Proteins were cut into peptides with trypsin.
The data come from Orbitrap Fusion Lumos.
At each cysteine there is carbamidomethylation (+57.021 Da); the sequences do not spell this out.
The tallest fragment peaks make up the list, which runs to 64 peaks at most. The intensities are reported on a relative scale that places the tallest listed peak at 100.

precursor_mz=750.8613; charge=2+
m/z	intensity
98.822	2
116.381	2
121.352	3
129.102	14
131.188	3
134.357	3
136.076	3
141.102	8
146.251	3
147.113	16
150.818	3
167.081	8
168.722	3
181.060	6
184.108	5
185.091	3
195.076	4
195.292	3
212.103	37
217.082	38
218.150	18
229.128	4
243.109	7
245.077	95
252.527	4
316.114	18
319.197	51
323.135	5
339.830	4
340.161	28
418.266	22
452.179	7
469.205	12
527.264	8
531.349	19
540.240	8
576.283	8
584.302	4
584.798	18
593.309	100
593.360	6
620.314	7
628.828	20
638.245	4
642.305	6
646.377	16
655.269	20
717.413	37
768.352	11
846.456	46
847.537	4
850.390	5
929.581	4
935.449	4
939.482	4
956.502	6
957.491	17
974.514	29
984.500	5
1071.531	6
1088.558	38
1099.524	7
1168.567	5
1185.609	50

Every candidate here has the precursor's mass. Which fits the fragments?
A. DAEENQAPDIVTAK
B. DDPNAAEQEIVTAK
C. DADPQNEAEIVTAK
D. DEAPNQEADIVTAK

Candidate D. b and y ions matched in the spectrum: 9 for A, 5 for B, 6 for C and 16 for D.

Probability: 0.99
Assignments: 147.113 y1, 218.150 y2, 319.197 y3, 418.266 y4, 531.349 y5, 646.377 y6, 717.413 y7, 846.456 y8, 974.514 y9, 1088.558 y10, 1185.609 y11, 593.309 y11^2+, 628.828 y12^2+, 245.077 b2, 316.114 b3, 655.269 b6, 129.102 y1-H2O, 956.502 y9-H2O, 957.491 y9-NH3, 1071.531 y10-NH3, 584.302 y11-H2O^2+, 584.798 y11-NH3^2+, 620.314 y12-NH3^2+, 638.245 b6-NH3, 217.082 a2, 184.108 int(PN-CO), 212.103 int(PN), 243.109 int(NQ), 340.161 int(PNQ), 469.205 int(PNQE), 540.240 int(PNQEA)